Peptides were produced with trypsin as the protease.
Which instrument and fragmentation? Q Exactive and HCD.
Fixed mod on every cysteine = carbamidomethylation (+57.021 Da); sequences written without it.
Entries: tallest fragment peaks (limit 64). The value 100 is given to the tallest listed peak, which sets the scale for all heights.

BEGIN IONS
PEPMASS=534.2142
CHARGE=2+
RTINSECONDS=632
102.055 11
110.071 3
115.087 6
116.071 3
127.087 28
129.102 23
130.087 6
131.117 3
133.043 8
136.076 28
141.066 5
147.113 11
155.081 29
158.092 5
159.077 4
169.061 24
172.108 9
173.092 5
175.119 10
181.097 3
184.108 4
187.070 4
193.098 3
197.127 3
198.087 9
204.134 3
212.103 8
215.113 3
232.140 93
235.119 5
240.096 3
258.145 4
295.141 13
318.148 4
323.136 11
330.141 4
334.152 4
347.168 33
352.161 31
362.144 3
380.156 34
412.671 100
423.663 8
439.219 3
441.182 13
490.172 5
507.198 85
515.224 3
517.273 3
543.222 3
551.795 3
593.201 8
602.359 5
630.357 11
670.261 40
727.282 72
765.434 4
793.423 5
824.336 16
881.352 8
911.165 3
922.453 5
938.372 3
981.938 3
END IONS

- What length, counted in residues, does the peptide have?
  Number of residues: 10.

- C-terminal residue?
  Arginine [R].

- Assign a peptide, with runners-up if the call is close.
  1. EGGPGYCDGR (confident)

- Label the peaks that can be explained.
  y7^2+ 412.671
y2 232.140
y4 507.198
y6 727.282
y5 670.261
b5-H2O 380.156
y3 347.168
int GP 155.081
imm Y 136.076
int GP-CO 127.087
b2-H2O 169.061
y7 824.336
y8^2+ 441.182
b4-H2O 323.136
a1 102.055
y1 175.119
imm C(cam) 133.043
int PGYCD 593.201
int GGP 212.103
y8 881.352
y1-NH3 158.092
y4-NH3 490.172
a2 159.077
y3-NH3 330.141
b2 187.070
y2-NH3 215.113
b6-H2O 543.222
y9 938.372

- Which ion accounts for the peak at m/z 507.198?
  The annotation at m/z 507.198 is y4, which stands for the last 4 residues (CDGR), charge 1+.

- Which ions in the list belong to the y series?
  y1, y2, y3, y4, y5, y6, y7, y8 and y9.

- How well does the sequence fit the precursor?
  With a calculated m/z of 534.2142, the error comes to 0.0 ppm.

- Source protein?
  Scavenger receptor cysteine-rich type 1 protein M130 isoform X1 (LOC106570622, A0A1S3M5V7), residues 198 to 207 (shared; other genes: 1).